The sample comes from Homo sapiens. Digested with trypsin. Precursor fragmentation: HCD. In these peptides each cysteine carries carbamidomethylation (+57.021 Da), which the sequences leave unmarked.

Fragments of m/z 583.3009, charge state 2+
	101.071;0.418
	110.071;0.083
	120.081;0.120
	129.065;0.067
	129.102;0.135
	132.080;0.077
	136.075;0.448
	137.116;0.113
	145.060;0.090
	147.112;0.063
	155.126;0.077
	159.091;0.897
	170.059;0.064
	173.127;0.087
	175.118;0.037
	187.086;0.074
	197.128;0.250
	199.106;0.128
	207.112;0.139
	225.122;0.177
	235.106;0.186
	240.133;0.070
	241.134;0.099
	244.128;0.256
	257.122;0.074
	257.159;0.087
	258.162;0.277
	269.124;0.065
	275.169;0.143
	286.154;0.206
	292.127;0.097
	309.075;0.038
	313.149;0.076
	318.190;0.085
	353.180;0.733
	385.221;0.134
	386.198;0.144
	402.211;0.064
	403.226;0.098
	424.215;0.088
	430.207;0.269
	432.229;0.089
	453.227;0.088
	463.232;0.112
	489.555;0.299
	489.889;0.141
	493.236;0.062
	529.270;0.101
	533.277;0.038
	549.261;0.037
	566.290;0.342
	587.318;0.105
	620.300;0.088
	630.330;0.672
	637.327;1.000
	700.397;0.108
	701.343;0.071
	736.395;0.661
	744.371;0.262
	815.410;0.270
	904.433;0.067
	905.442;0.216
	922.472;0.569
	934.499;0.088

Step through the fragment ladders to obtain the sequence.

Given a precursor m/z of 583.3009 and a charge of 2+, the neutral mass equals 1164.587 Da.

Reading from the C-terminal end, the y series starts at water plus a proton (19.018):
y1 147.112: +128.094 = K
y2 275.169: +128.057 = Q
y3 403.226: +128.057 = Q
y4 566.290: +163.064 = Y
y5 637.327: +71.037 = A
y6 736.395: +99.068 = V
y7 922.472: +186.077 = W
Remainder from the last y ion to MH+: 243.12 = possibly D + K, or R + S

b-ion series, N-terminus onward, starting at 1.007 (a proton):
b2 145.060: +144.053 = possibly G + S
b3 244.128: +99.068 = V
b4 430.207: +186.079 = W
b5 529.270: +99.063 = V

Reading, N- to C-terminus: <144.053>VWVAYQQK (unresolved stretches are given as masses).

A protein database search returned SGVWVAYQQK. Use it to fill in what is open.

- SG: calculated 144.053, observed 144.053
The peptide's calculated mass is 1164.593 Da.

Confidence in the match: high
Fragment matches:
637.327 → y5
159.091 → imm. W
736.395 → y6
922.472 → y7
136.075 → imm. Y
101.071 → imm. Q
566.290 → y4
430.207 → b4
244.128 → b3
905.442 → y7-17
286.154 → int. VW
235.106 → int. AY
386.198 → y3-17
275.169 → y2
207.112 → int. AY-28
129.102 → y1-18
385.221 → int. VWV
529.270 → b5
403.226 → y3
292.127 → int. YQ
145.060 → b2
453.227 → y7-17^2+
620.300 → y5-17
257.159 → y2-18
257.122 → int. QQ
402.211 → a4
147.112 → y1
549.261 → y4-17